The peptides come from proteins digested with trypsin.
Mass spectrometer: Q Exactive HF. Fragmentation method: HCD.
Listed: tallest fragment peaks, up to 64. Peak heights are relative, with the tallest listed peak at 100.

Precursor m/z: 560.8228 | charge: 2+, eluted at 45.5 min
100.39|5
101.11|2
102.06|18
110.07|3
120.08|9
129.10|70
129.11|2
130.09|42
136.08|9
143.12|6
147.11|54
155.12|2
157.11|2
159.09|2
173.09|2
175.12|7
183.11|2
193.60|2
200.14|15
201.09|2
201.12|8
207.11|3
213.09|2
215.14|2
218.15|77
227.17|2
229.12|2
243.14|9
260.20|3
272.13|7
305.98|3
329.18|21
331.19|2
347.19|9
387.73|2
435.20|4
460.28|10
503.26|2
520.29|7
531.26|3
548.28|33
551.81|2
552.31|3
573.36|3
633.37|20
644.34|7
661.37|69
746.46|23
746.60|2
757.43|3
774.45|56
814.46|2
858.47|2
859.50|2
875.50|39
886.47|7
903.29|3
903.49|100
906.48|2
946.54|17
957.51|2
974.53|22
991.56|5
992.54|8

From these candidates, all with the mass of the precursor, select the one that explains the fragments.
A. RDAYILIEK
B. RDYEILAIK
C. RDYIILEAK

Option: C; peptide: RDYIILEAK. Match counts for b and y ions: 3 for A, 5 for B and 14 for C.

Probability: 0.99
Explained peaks:
imm. K	101.11
imm. E	102.06
y1-H2O+	129.10
a1+	129.11
y1-NH3+	130.09
imm. Y	136.08
y1+	147.11
int(EA-CO)	173.09
y2-H2O+	200.14
int(EA)	201.09
y2-NH3+	201.12
int(LE-CO)	215.14
y2+	218.15
int(II)	227.17
int(LE)	243.14
b2+	272.13
y3-H2O+	329.18
b5++	331.19
y3+	347.19
b6++	387.73
b3+	435.20
y4+	460.28
a4+	520.29
b4-NH3+	531.26
b4+	548.28
precursor-H2O++	551.81
precursor-NH3++	552.31
y5+	573.36
a5+	633.37
b5-NH3+	644.34
b5+	661.37
a6+	746.46
b6-NH3+	757.43
b6+	774.45
a7+	875.50
b7-NH3+	886.47
b7+	903.49
a8+	946.54
b8-NH3+	957.51
b8+	974.53